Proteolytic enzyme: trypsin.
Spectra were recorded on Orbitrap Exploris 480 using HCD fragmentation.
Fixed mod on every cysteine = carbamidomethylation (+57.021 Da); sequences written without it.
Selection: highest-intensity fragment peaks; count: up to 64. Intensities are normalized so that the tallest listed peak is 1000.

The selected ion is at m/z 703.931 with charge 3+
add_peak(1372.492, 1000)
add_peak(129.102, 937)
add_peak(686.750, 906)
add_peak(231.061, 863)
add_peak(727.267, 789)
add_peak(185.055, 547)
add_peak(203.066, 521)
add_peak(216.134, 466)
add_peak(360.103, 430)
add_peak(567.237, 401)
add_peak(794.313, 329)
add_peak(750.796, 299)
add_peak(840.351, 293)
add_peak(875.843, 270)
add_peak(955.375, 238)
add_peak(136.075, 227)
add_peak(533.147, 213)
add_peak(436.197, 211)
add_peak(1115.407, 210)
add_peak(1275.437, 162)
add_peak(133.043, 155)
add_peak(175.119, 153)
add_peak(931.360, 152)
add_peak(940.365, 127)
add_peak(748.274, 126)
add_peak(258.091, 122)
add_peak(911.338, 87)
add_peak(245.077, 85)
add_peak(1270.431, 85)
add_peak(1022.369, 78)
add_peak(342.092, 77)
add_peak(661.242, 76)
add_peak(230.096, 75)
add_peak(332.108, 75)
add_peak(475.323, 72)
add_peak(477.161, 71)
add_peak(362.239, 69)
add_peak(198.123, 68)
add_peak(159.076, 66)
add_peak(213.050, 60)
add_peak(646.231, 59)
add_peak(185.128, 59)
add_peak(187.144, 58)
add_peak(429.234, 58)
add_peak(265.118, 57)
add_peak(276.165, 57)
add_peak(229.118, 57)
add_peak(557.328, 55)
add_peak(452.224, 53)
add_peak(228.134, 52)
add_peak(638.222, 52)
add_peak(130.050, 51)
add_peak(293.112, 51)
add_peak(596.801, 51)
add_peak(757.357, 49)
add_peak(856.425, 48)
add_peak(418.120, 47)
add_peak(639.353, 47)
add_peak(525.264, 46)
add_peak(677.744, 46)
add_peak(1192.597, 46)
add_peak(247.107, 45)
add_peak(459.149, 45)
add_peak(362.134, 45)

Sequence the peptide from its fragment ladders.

The 3+ precursor at m/z 703.931 corresponds to a neutral mass of 2108.771 Da.

y ions, from the C-terminus, starting at water plus a proton (19.018):
y1 175.119: +156.101 = R
y2 276.165: +101.046 = T
y3 436.197: +160.032 = C(+57.02)
y4 567.237: +131.040 = M
y5 727.267: +160.030 = C(+57.02)
y6 840.351: +113.084 = L/I
y7 955.375: +115.024 = D
y8 1115.407: +160.032 = C(+57.02)
y9 1275.437: +160.030 = C(+57.02)
y10 1372.492: +97.055 = P
Delta (MH+ - last y): 737.29 = an open gap

For the b series, read from the N-terminus and start from a proton (1.007):
b2 231.061: +230.054 = possibly D + D
b3 360.103: +129.042 = E
b? 1270.431: +910.328 = an open gap

b 360.103 plus y 1372.492 differs from the neutral mass plus two protons by 378.19 = an open gap

These steps get as far as <230.054>E<378.19>PCCDLCMCTR, leaving the gaps open. Leu and Ile weigh the same, so both are written L.

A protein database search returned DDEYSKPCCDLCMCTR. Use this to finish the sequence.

230.054 Da is DD, whose residues add up to 230.054.
378.19 Da is YSK, whose residues add up to 378.190.
Calculated mass 2108.773 Da; observed 2108.771 Da.

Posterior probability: 0.99
Ion assignments:
m/z 133.04: immonium C(cam)
m/z 136.08: immonium Y
m/z 175.12: y1
m/z 198.12: internal SK-H2O
m/z 203.07: a2
m/z 213.05: b2-H2O
m/z 216.13: internal SK
m/z 229.12: internal DL
m/z 230.10: internal PC-CO
m/z 231.06: b2
m/z 245.08: internal DE
m/z 258.09: internal PC
m/z 265.12: internal EY-CO
m/z 276.17: y2
m/z 293.11: internal EY
m/z 332.11: a3
m/z 342.09: b3-H2O
m/z 360.10: b3
m/z 418.12: internal PCC
m/z 436.20: y3
m/z 533.15: internal PCCD
m/z 567.24: y4
m/z 638.22: y9++
m/z 646.23: internal PCCDL
m/z 677.74: y10-H2O++
m/z 686.75: y10++
m/z 727.27: y5
m/z 750.80: y11++
m/z 794.31: y12++
m/z 840.35: y6
m/z 875.84: y13++
m/z 931.36: y14-H2O++
m/z 940.37: y14++
m/z 955.38: y7
m/z 1115.41: y8
m/z 1270.43: b10
m/z 1275.44: y9
m/z 1372.49: y10